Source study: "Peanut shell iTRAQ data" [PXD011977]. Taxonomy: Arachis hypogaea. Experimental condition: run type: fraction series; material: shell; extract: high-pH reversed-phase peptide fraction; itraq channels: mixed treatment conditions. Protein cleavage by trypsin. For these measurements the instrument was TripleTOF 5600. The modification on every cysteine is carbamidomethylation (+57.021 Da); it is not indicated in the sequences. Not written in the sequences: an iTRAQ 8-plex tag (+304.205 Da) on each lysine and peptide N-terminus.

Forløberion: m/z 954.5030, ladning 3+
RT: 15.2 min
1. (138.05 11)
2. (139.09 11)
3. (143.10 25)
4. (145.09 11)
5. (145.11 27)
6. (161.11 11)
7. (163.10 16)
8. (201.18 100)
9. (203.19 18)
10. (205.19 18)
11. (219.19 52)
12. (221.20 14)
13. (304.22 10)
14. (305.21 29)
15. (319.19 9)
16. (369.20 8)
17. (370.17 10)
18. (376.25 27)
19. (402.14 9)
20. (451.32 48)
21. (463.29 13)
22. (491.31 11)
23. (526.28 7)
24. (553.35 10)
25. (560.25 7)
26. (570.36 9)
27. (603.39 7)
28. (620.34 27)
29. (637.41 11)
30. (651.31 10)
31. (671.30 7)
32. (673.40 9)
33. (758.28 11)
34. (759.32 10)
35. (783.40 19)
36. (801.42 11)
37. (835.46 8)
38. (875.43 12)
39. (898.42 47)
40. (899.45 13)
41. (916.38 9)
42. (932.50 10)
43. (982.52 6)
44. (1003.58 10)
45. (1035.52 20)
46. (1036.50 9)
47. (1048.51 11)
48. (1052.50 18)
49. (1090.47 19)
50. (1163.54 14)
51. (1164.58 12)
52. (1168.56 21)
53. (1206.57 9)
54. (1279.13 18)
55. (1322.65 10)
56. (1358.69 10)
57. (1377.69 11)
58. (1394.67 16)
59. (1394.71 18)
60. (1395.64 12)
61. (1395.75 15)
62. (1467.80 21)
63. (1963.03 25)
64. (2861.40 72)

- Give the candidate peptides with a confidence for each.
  {"WEYDHKPEEGSEEWK": "99%"}

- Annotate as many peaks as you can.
  451.32 y1
637.41 y2
982.52 y5
1168.56 y7
1394.67 y9
620.34 b2
783.40 b3
898.42 b4
1467.80 b6
1048.51 b12^2+
305.21 cleaved tag

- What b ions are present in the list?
  b2, b3, b4, b6 and b12.

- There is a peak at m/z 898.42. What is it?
  Ion: b4. m/z: 898.42. Corresponds to the first 4 residues (WEYD), charge 1+.